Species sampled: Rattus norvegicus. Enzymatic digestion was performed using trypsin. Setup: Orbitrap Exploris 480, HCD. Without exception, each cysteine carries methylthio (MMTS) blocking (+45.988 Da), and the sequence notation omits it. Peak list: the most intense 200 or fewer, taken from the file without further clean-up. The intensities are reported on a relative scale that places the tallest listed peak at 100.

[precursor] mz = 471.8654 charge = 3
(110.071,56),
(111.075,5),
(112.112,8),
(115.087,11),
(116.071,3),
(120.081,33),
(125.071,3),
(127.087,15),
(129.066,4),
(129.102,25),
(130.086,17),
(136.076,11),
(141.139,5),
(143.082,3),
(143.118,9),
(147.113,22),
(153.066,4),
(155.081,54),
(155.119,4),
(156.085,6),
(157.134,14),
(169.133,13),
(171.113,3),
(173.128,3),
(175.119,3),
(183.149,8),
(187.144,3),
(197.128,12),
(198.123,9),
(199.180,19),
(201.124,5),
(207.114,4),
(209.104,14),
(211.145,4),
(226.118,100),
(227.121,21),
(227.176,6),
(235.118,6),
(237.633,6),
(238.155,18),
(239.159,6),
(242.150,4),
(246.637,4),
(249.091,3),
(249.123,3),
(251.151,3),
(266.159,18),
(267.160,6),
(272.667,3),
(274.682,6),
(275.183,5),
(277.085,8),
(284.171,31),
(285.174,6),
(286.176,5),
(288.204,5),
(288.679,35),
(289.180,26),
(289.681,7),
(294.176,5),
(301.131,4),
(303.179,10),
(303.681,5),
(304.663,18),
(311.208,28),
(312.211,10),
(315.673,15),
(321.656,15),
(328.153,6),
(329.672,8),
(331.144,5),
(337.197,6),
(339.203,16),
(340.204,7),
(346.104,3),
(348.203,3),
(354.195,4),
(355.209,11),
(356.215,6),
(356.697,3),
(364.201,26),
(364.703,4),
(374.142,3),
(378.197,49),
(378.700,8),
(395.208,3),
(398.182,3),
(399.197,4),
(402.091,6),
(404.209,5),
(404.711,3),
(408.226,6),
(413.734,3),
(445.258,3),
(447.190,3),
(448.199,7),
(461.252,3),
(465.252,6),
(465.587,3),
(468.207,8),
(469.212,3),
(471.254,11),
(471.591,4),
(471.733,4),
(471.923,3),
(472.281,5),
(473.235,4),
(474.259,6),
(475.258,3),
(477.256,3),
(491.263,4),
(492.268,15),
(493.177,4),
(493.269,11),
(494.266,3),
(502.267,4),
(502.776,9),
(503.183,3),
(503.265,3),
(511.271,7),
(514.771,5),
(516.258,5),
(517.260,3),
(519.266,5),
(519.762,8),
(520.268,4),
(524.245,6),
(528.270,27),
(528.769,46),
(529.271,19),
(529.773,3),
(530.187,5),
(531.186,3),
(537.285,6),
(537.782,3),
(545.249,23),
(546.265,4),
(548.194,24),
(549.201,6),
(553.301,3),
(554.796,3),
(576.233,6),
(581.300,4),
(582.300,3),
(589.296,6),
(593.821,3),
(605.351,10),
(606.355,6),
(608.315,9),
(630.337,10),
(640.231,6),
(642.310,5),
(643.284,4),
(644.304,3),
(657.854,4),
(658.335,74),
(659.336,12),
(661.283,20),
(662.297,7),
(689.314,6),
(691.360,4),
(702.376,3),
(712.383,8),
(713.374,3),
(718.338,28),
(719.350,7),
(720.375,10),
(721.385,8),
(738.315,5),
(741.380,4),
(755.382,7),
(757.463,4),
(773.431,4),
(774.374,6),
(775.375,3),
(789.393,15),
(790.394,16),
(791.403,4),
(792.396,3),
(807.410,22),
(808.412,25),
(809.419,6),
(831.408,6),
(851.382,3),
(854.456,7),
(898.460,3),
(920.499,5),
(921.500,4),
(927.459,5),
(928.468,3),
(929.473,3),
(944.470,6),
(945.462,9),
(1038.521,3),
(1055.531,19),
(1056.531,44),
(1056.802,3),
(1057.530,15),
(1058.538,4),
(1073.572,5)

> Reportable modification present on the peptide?
Yes, as follows: oxidation on M1.

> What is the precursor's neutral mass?
Neutral mass = 3 × (m/z − 1.00728) = 1412.574 Da.

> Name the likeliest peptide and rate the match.
M[Oxidation]ESFELLCDHK - high

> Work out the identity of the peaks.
[(110.071, "H immonium"), (111.075, "H immonium 13C"), (120.081, "F immonium"), (129.102, "y1-H2O+"), (130.086, "y1-NH3+"), (147.113, "y1+"), (249.091, "a2+"), (266.159, "y2-H2O+"), (267.160, "y2-H2O+ 13C"), (277.085, "b2+"), (284.171, "y2+"), (285.174, "y2+ 13C"), (331.144, "y5++"), (346.104, "b3-H2O+"), (399.197, "y3+"), (447.190, "b4-CH4SO+"), (493.177, "b4-H2O+"), (530.187, "y4-H2O+"), (531.186, "y4-H2O+ 13C"), (548.194, "y4+"), (549.201, "y4+ 13C"), (576.233, "b5-CH4SO+"), (640.231, "b5+"), (661.283, "y5+"), (689.314, "b6-CH4SO+"), (774.374, "y6+"), (775.375, "y6+ 13C")]